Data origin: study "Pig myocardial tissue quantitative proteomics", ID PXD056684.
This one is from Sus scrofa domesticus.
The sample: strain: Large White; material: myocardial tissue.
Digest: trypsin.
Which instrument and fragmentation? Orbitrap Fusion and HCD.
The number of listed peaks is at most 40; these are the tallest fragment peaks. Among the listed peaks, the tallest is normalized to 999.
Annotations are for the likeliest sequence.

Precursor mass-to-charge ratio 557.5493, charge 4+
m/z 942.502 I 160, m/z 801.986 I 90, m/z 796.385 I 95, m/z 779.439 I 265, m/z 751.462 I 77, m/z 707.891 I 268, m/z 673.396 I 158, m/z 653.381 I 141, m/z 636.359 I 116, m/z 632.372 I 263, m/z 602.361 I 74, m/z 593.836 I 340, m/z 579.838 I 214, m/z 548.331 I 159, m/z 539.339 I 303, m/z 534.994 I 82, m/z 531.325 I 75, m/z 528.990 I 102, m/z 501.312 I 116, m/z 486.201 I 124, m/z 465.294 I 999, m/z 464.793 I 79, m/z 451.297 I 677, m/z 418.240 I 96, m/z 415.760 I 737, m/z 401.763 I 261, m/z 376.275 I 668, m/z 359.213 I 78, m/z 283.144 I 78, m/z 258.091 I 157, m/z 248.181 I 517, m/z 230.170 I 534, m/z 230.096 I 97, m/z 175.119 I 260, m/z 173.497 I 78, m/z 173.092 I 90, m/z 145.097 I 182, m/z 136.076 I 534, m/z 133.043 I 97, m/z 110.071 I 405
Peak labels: {"376.275": "y1", "539.339": "y2", "653.381": "y3", "359.213": "b1", "415.760": "b3++", "465.294": "b4++", "593.836": "b6++", "707.891": "b8++", "636.359": "y3-NH3", "796.385": "y4-NH3", "230.096": "int. PC(cam)-CO", "258.091": "int. PC(cam)", "486.201": "int. PC(cam)LD", "133.043": "imm(C(cam))", "136.076": "imm(Y)", "230.170": "tag ion"}
Interpretation: (tmt)-ENK(tmt)VPC(cam)LDC(cam)NYK(tmt) [very high]
Formula: C88[13C]12H162N21[15N]3O28S2
Calculated monoisotopic mass: 2226.1745 Da
Explained intensity: 54%
Order not shown by the fragments: N2-K3, P5-C6, L7-D8